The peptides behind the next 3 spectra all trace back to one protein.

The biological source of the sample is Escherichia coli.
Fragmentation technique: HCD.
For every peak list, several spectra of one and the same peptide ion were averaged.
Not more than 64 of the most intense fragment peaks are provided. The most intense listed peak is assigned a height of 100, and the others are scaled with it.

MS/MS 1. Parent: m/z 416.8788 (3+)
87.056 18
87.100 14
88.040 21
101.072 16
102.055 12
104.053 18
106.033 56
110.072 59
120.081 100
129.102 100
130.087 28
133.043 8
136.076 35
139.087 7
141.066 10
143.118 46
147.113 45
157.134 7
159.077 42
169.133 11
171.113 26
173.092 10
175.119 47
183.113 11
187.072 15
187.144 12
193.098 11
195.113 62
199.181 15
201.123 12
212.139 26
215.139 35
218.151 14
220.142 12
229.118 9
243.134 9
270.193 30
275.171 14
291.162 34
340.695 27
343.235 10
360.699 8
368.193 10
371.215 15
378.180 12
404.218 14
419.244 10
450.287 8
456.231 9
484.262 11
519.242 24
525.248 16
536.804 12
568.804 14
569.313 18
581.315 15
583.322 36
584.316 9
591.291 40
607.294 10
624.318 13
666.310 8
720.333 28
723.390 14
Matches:
* RLPTDFN(+0.98)EGAK [99%]
Peak assignments:
87.056 18 unassigned
87.100 14 unassigned
88.040 21 D immonium
101.072 16 unassigned
102.055 12 E immonium
104.053 18 unassigned
106.033 56 unassigned
110.072 59 unassigned
120.081 100 F immonium
129.102 100 y1-H2O
130.087 28 y1-NH3
133.043 8 unassigned
136.076 35 unassigned
139.087 7 unassigned
141.066 10 unassigned
143.118 46 unassigned
147.113 45 y1
157.134 7 unassigned
159.077 42 unassigned
169.133 11 unassigned
171.113 26 unassigned
173.092 10 unassigned
175.119 47 b3-H2O^2+
183.113 11 unassigned
187.072 15 unassigned
187.144 12 unassigned
193.098 11 unassigned
195.113 62 unassigned
199.181 15 unassigned
201.123 12 y2-NH3
212.139 26 unassigned
215.139 35 unassigned
218.151 14 y2
220.142 12 unassigned
229.118 9 unassigned
243.134 9 unassigned
270.193 30 b2
275.171 14 y3
291.162 34 unassigned
340.695 27 unassigned
343.235 10 unassigned
360.699 8 unassigned
368.193 10 unassigned
371.215 15 unassigned
378.180 12 unassigned
404.218 14 y4
419.244 10 unassigned
450.287 8 b4-H2O
456.231 9 unassigned
484.262 11 unassigned
519.242 24 y5
525.248 16 unassigned
536.804 12 unassigned
568.804 14 unassigned
569.313 18 unassigned
581.315 15 unassigned
583.322 36 b5
584.316 9 b5 13C
591.291 40 unassigned
607.294 10 unassigned
624.318 13 unassigned
666.310 8 y6
720.333 28 unassigned
723.390 14 unassigned

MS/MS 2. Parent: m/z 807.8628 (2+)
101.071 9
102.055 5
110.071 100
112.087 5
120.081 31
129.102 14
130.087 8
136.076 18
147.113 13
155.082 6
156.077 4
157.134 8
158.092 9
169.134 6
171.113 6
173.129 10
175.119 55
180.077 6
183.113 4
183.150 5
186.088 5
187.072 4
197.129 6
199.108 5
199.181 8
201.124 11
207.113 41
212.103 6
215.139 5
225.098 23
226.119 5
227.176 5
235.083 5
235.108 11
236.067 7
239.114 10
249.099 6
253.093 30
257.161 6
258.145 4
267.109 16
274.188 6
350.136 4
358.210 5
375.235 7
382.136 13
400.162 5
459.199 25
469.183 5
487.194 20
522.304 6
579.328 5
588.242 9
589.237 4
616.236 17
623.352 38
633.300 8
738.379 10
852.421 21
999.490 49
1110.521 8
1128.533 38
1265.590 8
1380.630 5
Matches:
* SFDHEFNDTFTVR [99%]
Peak assignments:
101.071 9 unassigned
102.055 5 E immonium
110.071 100 H immonium
112.087 5 R-NH3 immonium
120.081 31 F immonium
129.102 14 unassigned
130.087 8 unassigned
136.076 18 unassigned
147.113 13 unassigned
155.082 6 unassigned
156.077 4 unassigned
157.134 8 unassigned
158.092 9 y1-NH3
169.134 6 unassigned
171.113 6 unassigned
173.129 10 TV-CO internal
175.119 55 y1
180.077 6 unassigned
183.113 4 TV-H2O internal
183.150 5 unassigned
186.088 5 unassigned
187.072 4 unassigned
197.129 6 unassigned
199.108 5 unassigned
199.181 8 unassigned
201.124 11 TV internal
207.113 41 a2
212.103 6 unassigned
215.139 5 unassigned
225.098 23 DH-CO internal
226.119 5 unassigned
227.176 5 unassigned
235.083 5 unassigned
235.108 11 b2
236.067 7 unassigned
239.114 10 HE-CO internal
249.099 6 HE-H2O internal
253.093 30 DH internal
257.161 6 y2-NH3
258.145 4 unassigned
267.109 16 HE internal
274.188 6 y2
350.136 4 b3
358.210 5 y3-NH3
375.235 7 y3
382.136 13 DHE internal
400.162 5 FDH internal
459.199 25 a4
469.183 5 b4-H2O
487.194 20 b4
522.304 6 y4
579.328 5 unassigned
588.242 9 a5
589.237 4 a5 13C
616.236 17 b5
623.352 38 y5
633.300 8 y10^2+
738.379 10 y6
852.421 21 y7
999.490 49 y8
1110.521 8 y9-H2O
1128.533 38 y9
1265.590 8 y10
1380.630 5 y11

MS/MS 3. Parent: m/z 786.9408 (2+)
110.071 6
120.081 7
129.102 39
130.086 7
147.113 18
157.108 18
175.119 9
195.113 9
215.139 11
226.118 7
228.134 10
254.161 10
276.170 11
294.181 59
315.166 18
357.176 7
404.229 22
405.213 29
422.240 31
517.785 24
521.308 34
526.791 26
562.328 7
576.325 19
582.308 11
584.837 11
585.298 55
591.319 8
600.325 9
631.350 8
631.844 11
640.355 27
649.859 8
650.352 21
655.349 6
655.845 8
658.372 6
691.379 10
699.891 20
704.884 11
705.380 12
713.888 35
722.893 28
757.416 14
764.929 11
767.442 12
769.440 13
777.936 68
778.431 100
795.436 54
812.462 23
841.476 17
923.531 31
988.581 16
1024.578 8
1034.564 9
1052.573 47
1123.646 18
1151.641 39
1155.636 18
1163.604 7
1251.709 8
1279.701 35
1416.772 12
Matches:
* RPTTEPLKEVQFK [99%]
Peak assignments:
110.071 6 unassigned
120.081 7 F immonium
129.102 39 y1-H2O
130.086 7 y1-NH3
147.113 18 y1
157.108 18 unassigned
175.119 9 unassigned
195.113 9 unassigned
215.139 11 unassigned
226.118 7 unassigned
228.134 10 VQ internal
254.161 10 b2
276.170 11 y2-H2O
294.181 59 y2
315.166 18 unassigned
357.176 7 EVQ internal
404.229 22 y3-H2O
405.213 29 y3-NH3
422.240 31 y3
517.785 24 b9-H2O^2+
521.308 34 y4
526.791 26 b9^2+
562.328 7 unassigned
576.325 19 b10^2+
582.308 11 unassigned
584.837 11 unassigned
585.298 55 b5
591.319 8 unassigned
600.325 9 unassigned
631.350 8 b11-H2O^2+
631.844 11 b11-NH3^2+
640.355 27 b11^2+
649.859 8 unassigned
650.352 21 y5
655.349 6 unassigned
655.845 8 unassigned
658.372 6 unassigned
691.379 10 unassigned
699.891 20 y12-H2O^2+
704.884 11 b12-H2O^2+
705.380 12 b12-NH3^2+
713.888 35 b12^2+
722.893 28 unassigned
757.416 14 unassigned
764.929 11 unassigned
767.442 12 a7
769.440 13 unassigned
777.936 68 precursor-H2O^2+
778.431 100 precursor-H2O^2+ 13C
795.436 54 b7
812.462 23 unassigned
841.476 17 unassigned
923.531 31 b8
988.581 16 y8
1024.578 8 a9
1034.564 9 b9-H2O
1052.573 47 b9
1123.646 18 a10
1151.641 39 b10
1155.636 18 unassigned
1163.604 7 unassigned
1251.709 8 a11
1279.701 35 b11
1416.772 12 y12

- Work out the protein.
  Ferrichrome outer membrane transporter/phage receptor (fhuA, P06971).

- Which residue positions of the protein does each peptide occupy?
  RPTTEPLKEVQFK (188-200), RLPTDFNEGAK (294-304), SFDHEFNDTFTVR (318-330).

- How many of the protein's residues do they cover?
  The protein has 747 residues and they cover 37 of them (5%).